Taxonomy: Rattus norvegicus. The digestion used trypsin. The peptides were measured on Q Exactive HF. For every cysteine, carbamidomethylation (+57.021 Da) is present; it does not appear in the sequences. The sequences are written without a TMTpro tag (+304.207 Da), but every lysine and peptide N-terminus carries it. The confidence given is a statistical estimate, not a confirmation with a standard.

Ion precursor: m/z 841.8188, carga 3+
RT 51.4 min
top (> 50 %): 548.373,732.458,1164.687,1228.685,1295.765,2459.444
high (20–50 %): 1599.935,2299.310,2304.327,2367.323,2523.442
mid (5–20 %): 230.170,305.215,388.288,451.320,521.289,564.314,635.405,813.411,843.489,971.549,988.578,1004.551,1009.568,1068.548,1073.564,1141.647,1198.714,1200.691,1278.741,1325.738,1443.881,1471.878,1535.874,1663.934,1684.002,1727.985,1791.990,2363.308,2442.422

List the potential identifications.
1. SEGM(+15.99)AKPPLQQPSPK [0.99]

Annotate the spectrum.
* 305.215 = whole tag
* 451.320 = y(1)+
* 521.289 = b(2)+
* 548.373 = y(2)+
* 564.314 = internal-PPLQQ
* 635.405 = y(3)+
* 732.458 = y(4)+
* 843.489 = y(5)-NH3+
* 971.549 = y(6)-NH3+
* 988.578 = y(6)+
* 1164.687 = b(6)-CH4SO+
* 1198.714 = y(8)+
* 1200.691 = a(6)+
* 1228.685 = b(6)+
* 1278.741 = y(9)-NH3+
* 1295.765 = y(9)+
* 1325.738 = b(7)+
* 1471.878 = b(9)-CH4SO+
* 1535.874 = b(9)+
* 1599.935 = b(10)-CH4SO+
* 1663.934 = b(10)+
* 1727.985 = b(11)-CH4SO+
* 1791.990 = b(11)+
* 2523.442 = prec+